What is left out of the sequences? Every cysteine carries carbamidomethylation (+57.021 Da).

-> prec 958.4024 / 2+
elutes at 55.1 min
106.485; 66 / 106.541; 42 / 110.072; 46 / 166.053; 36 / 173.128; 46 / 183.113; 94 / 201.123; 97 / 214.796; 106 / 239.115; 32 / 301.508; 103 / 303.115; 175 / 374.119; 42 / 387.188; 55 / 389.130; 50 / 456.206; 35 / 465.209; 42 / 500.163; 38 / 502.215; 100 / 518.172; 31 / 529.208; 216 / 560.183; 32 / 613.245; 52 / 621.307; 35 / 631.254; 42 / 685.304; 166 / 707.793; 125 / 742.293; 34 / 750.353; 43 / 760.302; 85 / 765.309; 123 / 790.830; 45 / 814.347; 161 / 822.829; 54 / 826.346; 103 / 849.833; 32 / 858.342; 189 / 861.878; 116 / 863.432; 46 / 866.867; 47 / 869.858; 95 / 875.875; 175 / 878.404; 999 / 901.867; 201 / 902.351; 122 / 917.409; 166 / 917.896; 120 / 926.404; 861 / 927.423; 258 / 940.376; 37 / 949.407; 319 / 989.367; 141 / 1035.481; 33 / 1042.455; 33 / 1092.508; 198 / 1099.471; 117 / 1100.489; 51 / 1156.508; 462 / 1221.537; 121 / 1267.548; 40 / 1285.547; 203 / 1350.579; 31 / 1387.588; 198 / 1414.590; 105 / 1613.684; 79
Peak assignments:
y1 166.05
y2 303.12
y4 529.21
y5 685.30
y6 814.35
y7 927.42
y8 1042.46
y9 1099.47
y10 1156.51
y11 1285.55
y12 1414.59
y12^2 707.79
y13^2 765.31
y14^2 822.83
y15^2 858.34
y16^2 901.87
b2 201.12
b4 387.19
b5 502.22
b6 631.25
b7 760.30
b10 989.37
b13 1387.59
b15 1613.68
b16^2 875.88
y2-CH4SO 239.12
y4-CH4SO 465.21
y5-CH4SO 621.31
y6-CH4SO 750.35
y7-CH4SO 863.43
y9-CH4SO 1035.48
y10-CH4SO 1092.51
y11-H2O 1267.55
y14-CH4SO^2 790.83
y15-CH4SO^2 826.35
y15-NH3^2 849.83
y16-CH4SO^2 869.86
b2-H2O 183.11
b6-H2O 613.25
b7-H2O 742.29
b16-H2O^2 866.87
a2 173.13
parent-CH4SO^2 926.40
parent-H2O^2 949.41
DEE internal 374.12
SADD internal 389.13
H immonium 110.07
Proposed sequence: LSADDEEGGDIERPEHM[+15.9949]
Confidence: 99%
Modifications: oxidation on M17
Chemical formula: C76H118N22O34S
Calculated mass: 1914.7902 Da
Precursor mass error: +0.1 ppm
Intensity explained: 73%
Bonds covered: 15 of 16
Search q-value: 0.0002
Protein match: Transferrin receptor protein 1 (TFRC, Q90997)
Protein positions: 39-55
Protein's organism: Gallus gallus
Peptide ends: one end was not made by the enzyme

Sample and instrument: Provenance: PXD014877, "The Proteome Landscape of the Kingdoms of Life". Sample details: organism: Gallus gallus; fraction: high-pH fraction 7. The digest was prepared with trypsin. Fragmentation: HCD; instrument: Q Exactive.